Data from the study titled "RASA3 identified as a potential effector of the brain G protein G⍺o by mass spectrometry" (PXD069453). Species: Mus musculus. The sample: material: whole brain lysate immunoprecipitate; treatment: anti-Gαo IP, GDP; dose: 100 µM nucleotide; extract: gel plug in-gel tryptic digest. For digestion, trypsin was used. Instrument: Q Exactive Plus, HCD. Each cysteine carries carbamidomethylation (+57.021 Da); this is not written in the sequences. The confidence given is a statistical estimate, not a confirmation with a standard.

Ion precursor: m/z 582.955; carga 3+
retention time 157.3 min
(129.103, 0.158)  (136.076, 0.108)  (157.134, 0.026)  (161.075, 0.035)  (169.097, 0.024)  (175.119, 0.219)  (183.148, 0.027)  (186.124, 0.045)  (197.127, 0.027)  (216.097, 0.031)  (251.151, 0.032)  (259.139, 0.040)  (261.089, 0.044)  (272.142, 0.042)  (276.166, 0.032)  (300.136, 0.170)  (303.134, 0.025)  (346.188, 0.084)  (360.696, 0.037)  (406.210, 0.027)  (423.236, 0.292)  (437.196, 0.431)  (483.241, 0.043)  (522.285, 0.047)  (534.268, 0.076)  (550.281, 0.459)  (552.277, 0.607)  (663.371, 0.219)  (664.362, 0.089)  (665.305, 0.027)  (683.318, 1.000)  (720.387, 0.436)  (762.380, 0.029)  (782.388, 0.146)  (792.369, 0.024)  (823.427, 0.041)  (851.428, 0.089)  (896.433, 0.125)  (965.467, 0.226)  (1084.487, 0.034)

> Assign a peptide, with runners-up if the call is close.
(+26.02)-LCHLLGMNVMEFTR
Estimated confidence: probable

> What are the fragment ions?
175.119: y1 | 276.166: y2 | 423.236: y3 | 552.277: y4 | 683.318: y5 | 782.388: y6 | 896.433: y7 | 1084.487: y9 | 300.136: b2 | 437.196: b3 | 550.281: b4 | 663.371: b5 | 720.387: b6 | 360.696: b6^2 | 851.428: b7 | 965.467: b8 | 483.241: b8^2 | 259.139: y2-NH3 | 406.210: y3-NH3 | 534.268: y4-H2O | 665.305: y5-H2O | 272.142: a2 | 522.285: a4 | 823.427: a7 | 251.151: int HL | 261.089: int ME

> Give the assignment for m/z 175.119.
m/z: 175.119 | Ion: y1 | Description: the last residue (R), charge 1+

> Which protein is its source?
Myosin-10 (Myh10, Q61879), residues 381 to 394.